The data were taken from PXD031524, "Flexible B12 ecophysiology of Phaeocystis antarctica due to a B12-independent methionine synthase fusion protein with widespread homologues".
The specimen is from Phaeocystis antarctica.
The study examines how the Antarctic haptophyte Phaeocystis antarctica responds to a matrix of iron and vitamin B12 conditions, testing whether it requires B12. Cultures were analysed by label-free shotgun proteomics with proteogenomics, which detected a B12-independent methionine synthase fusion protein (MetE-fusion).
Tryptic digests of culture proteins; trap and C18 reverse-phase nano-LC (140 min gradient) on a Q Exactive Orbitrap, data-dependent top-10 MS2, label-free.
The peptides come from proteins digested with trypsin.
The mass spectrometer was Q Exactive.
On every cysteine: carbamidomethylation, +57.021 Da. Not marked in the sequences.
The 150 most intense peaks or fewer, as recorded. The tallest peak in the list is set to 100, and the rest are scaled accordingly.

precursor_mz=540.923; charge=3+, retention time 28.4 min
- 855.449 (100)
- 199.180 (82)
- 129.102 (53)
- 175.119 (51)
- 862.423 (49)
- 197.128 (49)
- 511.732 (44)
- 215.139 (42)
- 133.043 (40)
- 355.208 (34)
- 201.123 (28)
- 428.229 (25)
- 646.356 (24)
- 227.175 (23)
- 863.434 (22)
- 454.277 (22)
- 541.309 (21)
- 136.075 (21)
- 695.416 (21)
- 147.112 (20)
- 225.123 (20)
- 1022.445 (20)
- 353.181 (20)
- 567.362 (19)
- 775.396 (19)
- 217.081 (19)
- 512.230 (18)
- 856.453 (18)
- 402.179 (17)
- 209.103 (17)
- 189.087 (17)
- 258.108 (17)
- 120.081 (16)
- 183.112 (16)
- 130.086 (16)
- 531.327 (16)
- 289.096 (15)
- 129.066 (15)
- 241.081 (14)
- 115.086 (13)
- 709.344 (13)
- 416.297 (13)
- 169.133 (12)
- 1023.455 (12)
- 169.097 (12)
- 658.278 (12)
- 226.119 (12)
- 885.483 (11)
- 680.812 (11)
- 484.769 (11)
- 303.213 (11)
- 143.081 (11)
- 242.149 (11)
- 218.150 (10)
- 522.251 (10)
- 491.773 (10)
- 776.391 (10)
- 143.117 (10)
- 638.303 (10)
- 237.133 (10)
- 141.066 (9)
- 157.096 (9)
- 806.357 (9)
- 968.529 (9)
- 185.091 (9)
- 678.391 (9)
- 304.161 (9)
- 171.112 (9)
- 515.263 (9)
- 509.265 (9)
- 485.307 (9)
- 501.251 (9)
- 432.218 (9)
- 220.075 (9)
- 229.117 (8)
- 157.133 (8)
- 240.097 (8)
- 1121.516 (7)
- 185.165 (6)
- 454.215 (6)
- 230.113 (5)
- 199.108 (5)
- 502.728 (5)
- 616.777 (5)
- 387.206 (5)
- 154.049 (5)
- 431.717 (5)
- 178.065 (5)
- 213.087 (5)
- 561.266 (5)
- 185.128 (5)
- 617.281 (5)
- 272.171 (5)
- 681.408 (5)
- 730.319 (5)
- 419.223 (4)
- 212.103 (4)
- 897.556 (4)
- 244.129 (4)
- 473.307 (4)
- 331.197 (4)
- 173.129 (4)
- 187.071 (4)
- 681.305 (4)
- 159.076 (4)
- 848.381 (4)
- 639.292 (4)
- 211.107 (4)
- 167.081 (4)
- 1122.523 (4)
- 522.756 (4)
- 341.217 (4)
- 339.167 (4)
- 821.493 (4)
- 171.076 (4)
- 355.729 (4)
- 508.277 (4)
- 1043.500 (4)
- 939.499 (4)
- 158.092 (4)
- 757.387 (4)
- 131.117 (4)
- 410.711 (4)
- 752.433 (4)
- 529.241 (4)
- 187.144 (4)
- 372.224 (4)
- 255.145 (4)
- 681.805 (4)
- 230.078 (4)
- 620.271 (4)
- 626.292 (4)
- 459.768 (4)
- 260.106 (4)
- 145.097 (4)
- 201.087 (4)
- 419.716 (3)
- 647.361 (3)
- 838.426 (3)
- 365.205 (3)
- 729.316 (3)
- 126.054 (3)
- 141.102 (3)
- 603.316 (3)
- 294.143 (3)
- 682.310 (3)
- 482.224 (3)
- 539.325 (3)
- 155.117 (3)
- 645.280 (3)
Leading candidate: ELQEVCSEDDIKR - 98%
Modifications: only the fixed ones; Calculated mass: 1619.7461 Da; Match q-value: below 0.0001; Protein's organism: Phaeocystis antarctica; Measured neutral mass: 1619.747 Da
Fragment matches: 133.043 imm(C(cam)) | 158.092 y1-NH3 | 175.119 y1 | 215.139 a2 | 225.123 b2-H2O | 303.213 y2 | 353.181 b3-H2O | 416.297 y3 | 431.717 y7^2+ | 482.224 b4-H2O | 502.728 y8-H2O^2+ | 511.732 y8^2+ | 512.230 y8^2+ isotope | 531.327 y4 | 561.266 y9^2+ | 616.777 y10-H2O^2+ | 617.281 y10-H2O^2+ isotope | 646.356 y5 | 647.361 y5 isotope | 680.812 y11-H2O^2+ | 681.305 y11-NH3^2+ | 681.805 y11-NH3^2+ isotope | 682.310 y11-NH3^2+ 2nd isotope | 757.387 y6-H2O | 775.396 y6 | 862.423 y7 | 863.434 y7 isotope | 1022.445 y8 | 1023.455 y8 isotope | 1121.516 y9 | 1122.523 y9 isotope
Likely co-fragmented peptide: IICQIVHAK (2+, m/z 541.31): 147.112 y1 | 218.150 y2 | 227.175 b2 | 355.208 y3 | 387.206 b3 | 454.277 y4 | 515.263 b4 | 567.362 y5 | 695.416 y6 | 855.449 y7 | 968.529 y8